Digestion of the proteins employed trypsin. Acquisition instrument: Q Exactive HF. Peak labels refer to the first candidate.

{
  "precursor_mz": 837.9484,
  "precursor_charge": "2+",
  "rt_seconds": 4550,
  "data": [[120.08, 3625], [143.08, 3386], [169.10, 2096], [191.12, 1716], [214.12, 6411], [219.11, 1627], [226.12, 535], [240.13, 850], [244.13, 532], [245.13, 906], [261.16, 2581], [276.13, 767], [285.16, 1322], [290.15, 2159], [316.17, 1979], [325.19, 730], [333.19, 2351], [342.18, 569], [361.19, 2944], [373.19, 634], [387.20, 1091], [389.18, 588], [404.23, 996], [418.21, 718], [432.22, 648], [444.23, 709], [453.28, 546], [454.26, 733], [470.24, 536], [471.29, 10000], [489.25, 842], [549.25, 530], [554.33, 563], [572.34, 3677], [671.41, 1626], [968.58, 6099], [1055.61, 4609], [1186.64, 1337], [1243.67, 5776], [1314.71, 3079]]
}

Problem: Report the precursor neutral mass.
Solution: That works out to 1673.882 Da: (m/z − 1.00728) × 2.

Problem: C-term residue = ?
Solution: Lysine [K].

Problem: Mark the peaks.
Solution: y2 = 261.16, y4 = 471.29, y5 = 572.34, y6 = 671.41, y9 = 968.58, y10 = 1055.61, y11 = 1186.64, y12 = 1243.67, y13 = 1314.71, b2 = 143.08, b3 = 214.12, b4 = 361.19, b5 = 432.22, b6 = 489.25, y2-NH3 = 244.13, y4-H2O = 453.28, y4-NH3 = 454.26, y5-H2O = 554.33, a4 = 333.19, a5 = 404.23, internal AF-CO = 191.12, internal AF = 219.11, internal FAG = 276.13, internal AAF = 290.15, internal PLN = 325.19, imm(F) = 120.08

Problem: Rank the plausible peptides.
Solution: AAAFAGMSPSIVTPLNK
P(correct): 99%

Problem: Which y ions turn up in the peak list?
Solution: y2, y4, y5, y6, y9, y10, y11, y12 and y13.

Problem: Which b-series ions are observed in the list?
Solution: b2, b3, b4, b5 and b6.

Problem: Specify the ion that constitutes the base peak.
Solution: The peak at m/z 471.29 comes from y4, that is, the last 4 residues (PLNK), charge 1+.

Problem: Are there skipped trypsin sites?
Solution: Count: 0.